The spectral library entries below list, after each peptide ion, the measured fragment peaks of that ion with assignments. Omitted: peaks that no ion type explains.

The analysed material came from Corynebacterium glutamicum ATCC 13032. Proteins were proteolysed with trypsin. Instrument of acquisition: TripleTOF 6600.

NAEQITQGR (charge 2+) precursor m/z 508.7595
101.072	14	immonium Q
102.055	32	immonium E
112.088	17	immonium R-NH3
158.094	90	a2
169.063	21	b2-NH3
175.119	15	y1
186.089	53	b2
212.103	9	internal-TQ-H2O
230.116	23	internal-TQ
232.143	25	y2
298.106	15	b3-NH3
315.133	37	b3
343.183	21	y6-NH3^2
444.223	18	y4-NH3
461.246	100	y4
557.302	10	y5-NH3
574.328	71	y5
684.379	10	y6-H2O
685.366	25	y6-NH3
702.388	90	y6
831.432	42	y7
902.468	8	y8
Assignment confidence: firm, 99%